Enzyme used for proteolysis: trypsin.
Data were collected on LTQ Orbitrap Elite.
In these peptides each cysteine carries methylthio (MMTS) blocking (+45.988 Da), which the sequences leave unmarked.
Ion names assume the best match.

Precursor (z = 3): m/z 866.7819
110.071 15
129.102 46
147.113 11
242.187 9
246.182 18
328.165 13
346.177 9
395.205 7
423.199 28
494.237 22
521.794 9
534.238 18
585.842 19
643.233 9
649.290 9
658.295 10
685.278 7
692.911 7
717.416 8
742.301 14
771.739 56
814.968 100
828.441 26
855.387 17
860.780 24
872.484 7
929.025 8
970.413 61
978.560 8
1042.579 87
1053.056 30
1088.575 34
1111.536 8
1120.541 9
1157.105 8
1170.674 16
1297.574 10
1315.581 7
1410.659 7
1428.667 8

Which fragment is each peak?
immonium H = 110.07, y1-H2O = 129.10, y1 = 147.11, internal-IK = 242.19, y2 = 246.18, internal-PFT-H2O = 328.17, internal-PFT = 346.18, a4 = 395.21, b4 = 423.20, b5 = 494.24, y9++ = 521.79, b10++ = 534.24, y10++ = 585.84, b6 = 643.23, b12-H2O++ = 649.29, b12++ = 658.30, y12++ = 692.91, y6 = 717.42, b7 = 742.30, y20+++ = 771.74, y14++ = 814.97, y22+++ = 828.44, b8 = 855.39, parent-H2O+++ = 860.78, y15++ = 872.48, y16++ = 929.03, b9 = 970.41, y17++ = 978.56, y9 = 1042.58, y18++ = 1053.06, y19++ = 1088.58, b20-H2O++ = 1111.54, b20++ = 1120.54, y20++ = 1157.11, y10 = 1170.67, b12-H2O = 1297.57, b12 = 1315.58, b13-H2O = 1410.66, b13 = 1428.67

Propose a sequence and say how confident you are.
DGIHACVIDPFTIKPLDQETIVK
Confidence: confident